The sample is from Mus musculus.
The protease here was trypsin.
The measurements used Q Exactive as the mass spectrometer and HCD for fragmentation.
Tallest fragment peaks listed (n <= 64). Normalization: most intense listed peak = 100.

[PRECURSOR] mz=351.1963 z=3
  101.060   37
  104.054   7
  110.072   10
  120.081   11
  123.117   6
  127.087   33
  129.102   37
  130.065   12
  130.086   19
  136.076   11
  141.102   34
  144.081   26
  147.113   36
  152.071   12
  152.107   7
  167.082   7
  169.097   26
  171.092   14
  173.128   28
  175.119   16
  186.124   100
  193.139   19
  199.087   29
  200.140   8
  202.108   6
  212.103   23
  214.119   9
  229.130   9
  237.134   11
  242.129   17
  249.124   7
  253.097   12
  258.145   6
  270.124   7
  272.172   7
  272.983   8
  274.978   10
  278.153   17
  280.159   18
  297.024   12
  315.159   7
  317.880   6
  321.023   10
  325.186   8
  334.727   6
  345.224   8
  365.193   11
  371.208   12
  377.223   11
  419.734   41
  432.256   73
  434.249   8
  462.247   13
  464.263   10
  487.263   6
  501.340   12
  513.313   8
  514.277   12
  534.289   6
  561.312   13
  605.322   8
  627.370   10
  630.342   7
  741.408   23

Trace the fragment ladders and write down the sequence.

In neutral form, the 3+ precursor at m/z 351.1963 has a mass of 1050.567 Da.

Beginning at water plus a proton (19.018), read the y ions from the C-terminus:
y1 147.113: +128.095 = K
y2 278.153: +131.040 = M
y3 377.223: +99.070 = V
y4 514.277: +137.054 = H
y5 627.370: +113.093 = L/I
y6 741.408: +114.038 = N
Final y -> MH+: 310.17 = a gap that this step does not resolve

Partial sequence: (310.17 Da)NLHVMK. Read L as L or I.

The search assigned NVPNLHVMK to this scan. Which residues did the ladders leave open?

The gap of 310.17 is NVP, calculated 310.164.
Its calculated mass is 1050.564 Da, and the precursor gives 1050.567.

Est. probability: 99%
Fragment assignments:
  104.054 M immonium
  110.072 H immonium
  129.102 y1-H2O+
  130.086 y1-NH3+
  147.113 y1+
  186.124 a2+
  214.119 b2+
  278.153 y2+
  280.159 y7+++
  325.186 PNL internal
  365.193 NLH internal
  371.208 y6++
  377.223 y3+
  419.734 y7++
  462.247 PNLH internal
  464.263 NLHV internal
  514.277 y4+
  561.312 PNLHV internal
  627.370 y5+
  741.408 y6+